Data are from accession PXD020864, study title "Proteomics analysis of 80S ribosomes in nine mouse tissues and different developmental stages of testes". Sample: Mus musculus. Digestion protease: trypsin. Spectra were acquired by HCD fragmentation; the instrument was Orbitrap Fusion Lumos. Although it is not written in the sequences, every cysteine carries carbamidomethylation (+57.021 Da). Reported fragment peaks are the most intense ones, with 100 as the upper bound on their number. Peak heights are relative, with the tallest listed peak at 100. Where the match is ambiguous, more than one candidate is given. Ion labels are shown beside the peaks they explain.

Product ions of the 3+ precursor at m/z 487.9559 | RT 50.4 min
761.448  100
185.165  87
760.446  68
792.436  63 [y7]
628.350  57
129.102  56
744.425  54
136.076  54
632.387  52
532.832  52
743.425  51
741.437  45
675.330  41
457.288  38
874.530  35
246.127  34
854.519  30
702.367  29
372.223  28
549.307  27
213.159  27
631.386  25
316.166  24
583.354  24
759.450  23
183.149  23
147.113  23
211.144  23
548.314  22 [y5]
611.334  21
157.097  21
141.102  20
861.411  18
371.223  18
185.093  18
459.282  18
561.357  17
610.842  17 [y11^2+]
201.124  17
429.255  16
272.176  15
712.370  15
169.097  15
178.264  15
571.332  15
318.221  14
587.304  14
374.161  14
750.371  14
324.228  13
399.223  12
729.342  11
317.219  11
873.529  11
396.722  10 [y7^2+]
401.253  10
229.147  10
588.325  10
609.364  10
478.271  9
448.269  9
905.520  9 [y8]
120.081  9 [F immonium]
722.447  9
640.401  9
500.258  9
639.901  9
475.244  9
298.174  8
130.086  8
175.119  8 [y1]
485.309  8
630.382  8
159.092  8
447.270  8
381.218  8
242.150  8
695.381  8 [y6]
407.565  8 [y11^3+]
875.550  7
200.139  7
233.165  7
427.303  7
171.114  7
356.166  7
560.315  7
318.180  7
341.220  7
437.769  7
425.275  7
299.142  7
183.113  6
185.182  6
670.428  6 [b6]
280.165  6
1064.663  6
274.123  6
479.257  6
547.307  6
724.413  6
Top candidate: KIPAFLPFSTGKR
Match probability: 90%
Chemical formula: C70H112N18O16
Cleavages seen: 6 of 12
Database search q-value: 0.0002
Protein: Cytochrome P450 2A12 (Cyp2a12, P56593)
Residues: 423-435
Observed mass: 1460.846 Da
Order taken from the database: K1-I2, P3-F5, S9-K12
Probably mixed in: SPLTPILLGNPGRK, 3+, precursor 488.29. Ions: y1 147.113, b2 185.093, b3 298.174, b4 399.223, y4 457.288, y5 571.332, b6 609.364, y6 628.350, b7 722.447, y7 741.437, y8 854.519, y10 1064.663